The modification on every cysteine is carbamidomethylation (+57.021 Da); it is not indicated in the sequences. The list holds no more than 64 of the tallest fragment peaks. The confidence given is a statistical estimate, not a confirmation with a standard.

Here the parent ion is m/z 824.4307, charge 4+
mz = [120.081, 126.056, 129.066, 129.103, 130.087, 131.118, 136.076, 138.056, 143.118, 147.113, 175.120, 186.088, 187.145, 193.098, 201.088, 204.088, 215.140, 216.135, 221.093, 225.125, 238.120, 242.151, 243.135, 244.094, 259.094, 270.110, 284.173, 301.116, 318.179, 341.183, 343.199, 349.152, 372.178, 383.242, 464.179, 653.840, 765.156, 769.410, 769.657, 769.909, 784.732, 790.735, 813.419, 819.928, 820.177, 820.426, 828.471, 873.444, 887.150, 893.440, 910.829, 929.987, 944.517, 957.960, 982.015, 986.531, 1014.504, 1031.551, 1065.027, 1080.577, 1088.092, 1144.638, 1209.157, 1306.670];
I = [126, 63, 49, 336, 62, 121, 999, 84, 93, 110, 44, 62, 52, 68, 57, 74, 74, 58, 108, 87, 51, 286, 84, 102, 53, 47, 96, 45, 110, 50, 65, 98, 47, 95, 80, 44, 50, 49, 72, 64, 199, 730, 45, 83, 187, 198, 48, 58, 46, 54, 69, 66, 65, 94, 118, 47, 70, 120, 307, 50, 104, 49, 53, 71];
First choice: YGQDTAELEIIVTSKPDKPEGPLEVSDVHK (almost certain, 99%)
Modifications: none; Precursor error: +8.2 ppm; Backbone bonds with an ion: 16 of 29; Observed mass: 3293.694 Da; Residues whose order the peaks leave open: Y1-G2, E7-L8, T13-K18, P19-E20, G21-L23, E24-D27
Marked peaks: y1-H2O (129.103); y1-NH3 (130.087); immonium Y (136.076); y1 (147.113); a2 (193.098); b2 (221.093); y2 (284.173); int. GQD (301.116); int. KPD (341.183); b3 (349.152); int. ELE (372.178); y3 (383.242); b4 (464.179); y12++ (653.840); y28++++ (769.410); y28++++ iso1 (769.657); y28++++ iso2 (769.909); y7 (813.419); precursor-H2O++++ (819.928); precursor-NH3++++ (820.177); precursor-NH3++++ iso1 (820.426); y24+++ (887.150); y25+++ (910.829); y26+++ (944.517); y18++ (982.015); y19++ (1031.551); y10 (1080.577); y20++ (1088.092); y21++ (1144.638); y22++ (1209.157); y12 (1306.670)

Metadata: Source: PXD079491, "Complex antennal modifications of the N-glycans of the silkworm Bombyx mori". Biological source: Bombyx mori. Digestion protease: trypsin. MS2 spectra: HCD, acquired on Q Exactive HF.